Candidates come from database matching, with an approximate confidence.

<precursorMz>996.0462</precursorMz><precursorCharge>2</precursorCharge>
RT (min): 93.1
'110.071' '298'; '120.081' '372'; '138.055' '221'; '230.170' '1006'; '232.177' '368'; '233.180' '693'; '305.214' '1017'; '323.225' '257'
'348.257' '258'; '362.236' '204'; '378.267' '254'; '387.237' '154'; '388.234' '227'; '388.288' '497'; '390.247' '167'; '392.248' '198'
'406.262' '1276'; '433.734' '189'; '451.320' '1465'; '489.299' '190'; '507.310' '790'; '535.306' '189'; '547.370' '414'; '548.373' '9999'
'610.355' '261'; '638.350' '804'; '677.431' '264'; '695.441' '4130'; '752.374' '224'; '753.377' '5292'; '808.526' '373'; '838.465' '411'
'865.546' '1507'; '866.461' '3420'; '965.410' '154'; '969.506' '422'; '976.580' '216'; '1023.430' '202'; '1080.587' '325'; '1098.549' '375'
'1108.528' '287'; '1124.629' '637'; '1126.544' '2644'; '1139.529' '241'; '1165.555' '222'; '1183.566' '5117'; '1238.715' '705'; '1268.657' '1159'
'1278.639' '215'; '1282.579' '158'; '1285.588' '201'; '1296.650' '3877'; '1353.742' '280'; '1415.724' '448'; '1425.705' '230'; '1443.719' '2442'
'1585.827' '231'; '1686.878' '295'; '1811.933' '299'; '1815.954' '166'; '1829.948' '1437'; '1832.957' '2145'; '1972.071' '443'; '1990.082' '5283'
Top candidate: [TMTpro]-TTMDLMEGIFPK[TMTpro], 99%
Error: +0.7 ppm | Share of listed intensity explained: 74% | Backbone bonds with an ion: 10 of 11 | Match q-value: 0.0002 | Source protein: Protein Shroom2 (Shroom2, Q7TP36) | Location: 1117-1128 | Protein's organism: Rattus norvegicus | Measured neutral mass: 1990.078 Da
Ion assignments:
120.081	F immonium
305.214	cleaved tag
378.267	a1
406.262	b1
451.320	y1
489.299	b2-H2O
507.310	b2
548.373	y2
610.355	a3
638.350	b3
677.431	y3-H2O
695.441	y3
753.377	b4
808.526	y4
838.465	a5
865.546	y5
866.461	b5
976.580	y6-H2O
1098.549	a7
1108.528	b7-H2O
1126.544	b7
1165.555	b8-H2O
1183.566	b8
1238.715	y8
1268.657	a9
1278.639	b9-H2O
1296.650	b9
1353.742	y9
1415.724	a10
1425.705	b10-H2O
1443.719	b10
1585.827	y11

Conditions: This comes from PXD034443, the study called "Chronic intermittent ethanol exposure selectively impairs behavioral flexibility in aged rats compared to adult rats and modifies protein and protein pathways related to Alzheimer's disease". Sample origin: Rattus norvegicus. The sample: material: hippocampus; time: aged (70 weeks old at start); tmt mix: ethanol gavage and water gavage rats; fraction: 10. enzyme=trypsin. Recorded on Q Exactive HF.